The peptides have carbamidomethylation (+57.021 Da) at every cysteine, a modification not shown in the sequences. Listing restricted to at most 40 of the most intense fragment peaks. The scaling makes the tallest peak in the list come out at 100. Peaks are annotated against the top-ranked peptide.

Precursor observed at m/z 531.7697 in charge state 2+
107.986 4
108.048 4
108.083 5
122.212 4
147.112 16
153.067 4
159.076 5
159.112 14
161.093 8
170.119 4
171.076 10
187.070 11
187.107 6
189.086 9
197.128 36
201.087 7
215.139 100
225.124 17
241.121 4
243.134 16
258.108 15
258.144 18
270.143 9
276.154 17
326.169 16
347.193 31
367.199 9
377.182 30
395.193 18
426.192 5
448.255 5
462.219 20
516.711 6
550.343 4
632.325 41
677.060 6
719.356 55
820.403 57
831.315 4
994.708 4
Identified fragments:
* 147.112 = y1 +K
* 276.154 = y2 +E
* 347.193 = y3 +A
* 462.219 = y4 +D
* 632.325 = y6 +VA
* 719.356 = y7 +S
* 820.403 = y8 +T
* 243.134 = b2 +EL
* 258.144 = y2-H2O
* 225.124 = b2-H2O
* 326.169 = b3-H2O
* 215.139 = a2
* 159.076 = internal-AD-CO
* 159.112 = internal-SV-CO
* 161.093 = internal-TS-CO
* 171.076 = internal-TS-H2O
* 187.070 = internal-AD
* 187.107 = internal-SV
* 189.086 = internal-TS
* 201.087 = internal-AE
* 258.108 = internal-ADA
Proposed peptide: ELTSVADAEK
Confidence: 0.99
Mods: none; Intensity explained: 75%; Cleavages seen: 7 of 9; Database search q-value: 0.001; Protein's organism: Mytilus galloprovincialis; Residues the ladder does not order: E1-L2, V5-A6

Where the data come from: The sample is from Mytilus galloprovincialis. Digestive gland homogenised in RIPA buffer; 100 µg protein digested by FASP with trypsin, STAGE-tip cleanup; nano RSLC separation, positive ESI on Orbitrap Velos Pro, data-dependent top-10 CID, label-free. Sample conditions: material: digestive gland. Protease: trypsin. Mass spectrometer used: LTQ Orbitrap Velos.